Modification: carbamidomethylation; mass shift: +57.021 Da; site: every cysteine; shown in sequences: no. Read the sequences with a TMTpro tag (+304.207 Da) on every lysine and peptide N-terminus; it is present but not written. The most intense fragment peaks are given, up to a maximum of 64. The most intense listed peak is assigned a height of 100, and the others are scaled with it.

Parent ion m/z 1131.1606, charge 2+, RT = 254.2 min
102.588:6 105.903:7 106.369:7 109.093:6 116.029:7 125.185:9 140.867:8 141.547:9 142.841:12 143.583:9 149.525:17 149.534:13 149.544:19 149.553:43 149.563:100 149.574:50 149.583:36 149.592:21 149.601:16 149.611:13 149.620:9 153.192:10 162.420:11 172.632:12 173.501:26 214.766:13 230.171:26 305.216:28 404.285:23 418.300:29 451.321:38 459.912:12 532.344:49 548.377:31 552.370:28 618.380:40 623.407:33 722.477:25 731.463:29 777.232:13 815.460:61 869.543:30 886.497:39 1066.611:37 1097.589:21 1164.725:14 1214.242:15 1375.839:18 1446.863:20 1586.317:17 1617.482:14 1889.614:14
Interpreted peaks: 451.321 y1 +K, 552.370 y2 +T, 623.407 y3 +A, 722.477 y4 +V, 869.543 y5 +F, 1164.725 y8 +PVV, 1375.839 y10 +PN, 1446.863 y11 +A, 418.300 b1 +L, 532.344 b2 +N, 815.460 b5 +PAD, 886.497 b6 +A, 1097.589 b8 +PN, 305.216 cleaved tag
Likeliest peptide: LNPADAPNPVVFVATK
Est. probability: 99%
Formula: C92[13C]14H171N21[15N]4O28
Theoretical neutral mass: 2260.3076 Da
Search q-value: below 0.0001
Taxon: Mus musculus
Precursor neutral mass: 2260.307 Da
Order taken from the database: P3-D5, P7-N8, P9-V11

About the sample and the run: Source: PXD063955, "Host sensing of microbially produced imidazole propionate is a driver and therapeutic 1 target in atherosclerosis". Sampled organism(s): Mus musculus. Enzymatic digestion was performed using trypsin. Mass spectrometer Orbitrap Fusion, fragmentation HCD.